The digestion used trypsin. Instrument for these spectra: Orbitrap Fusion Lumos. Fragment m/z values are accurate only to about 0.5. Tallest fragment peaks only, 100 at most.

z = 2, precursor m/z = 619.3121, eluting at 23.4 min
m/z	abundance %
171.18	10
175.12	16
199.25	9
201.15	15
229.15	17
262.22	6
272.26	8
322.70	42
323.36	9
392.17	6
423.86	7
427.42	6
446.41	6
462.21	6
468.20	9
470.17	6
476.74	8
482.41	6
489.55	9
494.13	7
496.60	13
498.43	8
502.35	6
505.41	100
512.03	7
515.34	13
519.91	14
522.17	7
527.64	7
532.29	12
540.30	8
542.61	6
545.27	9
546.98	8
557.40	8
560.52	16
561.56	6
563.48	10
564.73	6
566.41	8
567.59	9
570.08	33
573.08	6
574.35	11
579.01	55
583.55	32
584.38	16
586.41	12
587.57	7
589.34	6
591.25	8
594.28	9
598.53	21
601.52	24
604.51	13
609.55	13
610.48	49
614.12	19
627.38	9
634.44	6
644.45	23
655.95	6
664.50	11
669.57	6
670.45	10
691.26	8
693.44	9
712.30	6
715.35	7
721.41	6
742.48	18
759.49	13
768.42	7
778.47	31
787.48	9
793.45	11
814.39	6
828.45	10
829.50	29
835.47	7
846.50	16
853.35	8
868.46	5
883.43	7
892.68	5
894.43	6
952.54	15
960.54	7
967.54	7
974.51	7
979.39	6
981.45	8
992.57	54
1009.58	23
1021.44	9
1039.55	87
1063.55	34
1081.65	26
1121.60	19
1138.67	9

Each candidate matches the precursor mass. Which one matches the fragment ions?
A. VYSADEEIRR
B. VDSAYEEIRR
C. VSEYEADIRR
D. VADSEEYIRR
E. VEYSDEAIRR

Option: E; peptide: VEYSDEAIRR. The counts of b and y ions that match are 6 for A, 7 for B, 7 for C, 9 for D and 16 for E.

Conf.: 99%
Annotation:
- y1, 175.12
- a2, 201.15
- b2, 229.15
- y5^2+, 322.70
- b3, 392.17
- y7^2+, 423.86
- y3-NH3, 427.42
- y4-NH3, 498.43
- y8^2+, 505.41
- y4, 515.34
- y9^2+, 570.08
- b5, 594.28
- precursor-H2O^2+, 610.48
- y5-NH3, 627.38
- y5, 644.45
- y6, 759.49
- y7-H2O, 828.45
- y7-NH3, 829.50
- y7, 846.50
- y8-NH3, 992.57
- y8, 1009.58
- b9, 1063.55
- y9-NH3, 1121.60
- y9, 1138.67